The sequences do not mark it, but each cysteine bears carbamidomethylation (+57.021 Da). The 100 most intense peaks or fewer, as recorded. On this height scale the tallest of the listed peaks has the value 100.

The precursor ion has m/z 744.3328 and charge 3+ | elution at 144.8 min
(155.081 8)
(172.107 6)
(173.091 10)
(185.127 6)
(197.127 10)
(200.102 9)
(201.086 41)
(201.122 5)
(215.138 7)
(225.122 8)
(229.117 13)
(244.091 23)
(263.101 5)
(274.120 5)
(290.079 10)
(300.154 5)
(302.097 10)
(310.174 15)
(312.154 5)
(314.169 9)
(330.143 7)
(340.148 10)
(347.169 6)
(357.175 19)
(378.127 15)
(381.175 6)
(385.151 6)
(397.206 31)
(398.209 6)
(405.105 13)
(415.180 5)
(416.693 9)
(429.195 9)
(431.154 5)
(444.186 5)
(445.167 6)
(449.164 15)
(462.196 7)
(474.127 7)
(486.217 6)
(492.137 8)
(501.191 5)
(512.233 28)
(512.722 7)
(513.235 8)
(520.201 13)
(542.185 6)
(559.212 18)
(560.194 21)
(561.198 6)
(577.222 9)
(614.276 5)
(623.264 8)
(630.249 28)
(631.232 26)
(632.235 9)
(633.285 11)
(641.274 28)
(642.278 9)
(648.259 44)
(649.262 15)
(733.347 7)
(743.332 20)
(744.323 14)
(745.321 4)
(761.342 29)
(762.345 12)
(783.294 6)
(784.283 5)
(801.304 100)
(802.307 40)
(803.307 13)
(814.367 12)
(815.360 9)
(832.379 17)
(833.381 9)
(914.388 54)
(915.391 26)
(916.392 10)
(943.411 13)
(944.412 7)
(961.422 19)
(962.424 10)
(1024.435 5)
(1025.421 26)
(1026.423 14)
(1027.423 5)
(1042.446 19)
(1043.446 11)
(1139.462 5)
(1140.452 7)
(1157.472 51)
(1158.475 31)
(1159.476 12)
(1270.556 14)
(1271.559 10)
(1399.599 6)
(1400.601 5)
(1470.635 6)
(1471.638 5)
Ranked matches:
1. QAFDDAIAELDQLCEDSYK (99%)
Modifications: only the fixed ones; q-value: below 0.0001; Species: Sparus aurata; Neutral mass: 2229.977 Da; Order not shown by the fragments: Q1-A2, Y18-K19
Peak identities:
a2 172.107
internal AE-CO 173.091
internal AI 185.127
b2 200.102
internal AE 201.086
internal LD-CO 201.122
internal LD 229.117
internal DQ 244.091
internal FD 263.101
internal LC 274.120
internal CE 290.079
internal DAI 300.154
internal DDA 302.097
y2 310.174
internal IAE 314.169
b3-NH3 330.143
b3 347.169
internal LDQ 357.175
internal FDD 378.127
y3 397.206
y3 isotope 398.209
internal CED 405.105
internal DDAI 415.180
internal AELD 429.195
b4-H2O 444.186
b4-NH3 445.167
internal AFDD 449.164
b4 462.196
internal ELDQ 486.217
internal CEDS 492.137
y4 512.233
y8-H2O^2+ 512.722
y4 isotope 513.235
b5-H2O 559.212
b5-NH3 560.194
b5-NH3 isotope 561.198
b5 577.222
y5-H2O 623.264
b6-H2O 630.249
b6-NH3 631.232
b6-NH3 isotope 632.235
y5 641.274
y5 isotope 642.278
b6 648.259
b6 isotope 649.262
a7 733.347
precursor^3+ 744.323
b7 761.342
b7 isotope 762.345
y6-H2O 783.294
y6-NH3 784.283
y6 801.304
y6 isotope 802.307
y6 2nd isotope 803.307
b8-H2O 814.367
b8-NH3 815.360
b8 832.379
b8 isotope 833.381
y7 914.388
y7 isotope 915.391
y7 2nd isotope 916.392
b9-H2O 943.411
b9-H2O isotope 944.412
b9 961.422
b9 isotope 962.424
y8-H2O 1024.435
y8-NH3 1025.421
y8-NH3 isotope 1026.423
y8-NH3 2nd isotope 1027.423
y8 1042.446
y8 isotope 1043.446
y9-H2O 1139.462
y9-NH3 1140.452
y9 1157.472
y9 isotope 1158.475
y9 2nd isotope 1159.476
y10 1270.556
y10 isotope 1271.559
y11 1399.599
y11 isotope 1400.601
y12 1470.635
y12 isotope 1471.638

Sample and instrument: Taxonomy: Sparus aurata. The sample: material: skin mucus; treatment: hypoxia. Cleaved with trypsin. Mass spectrometer: Q Exactive.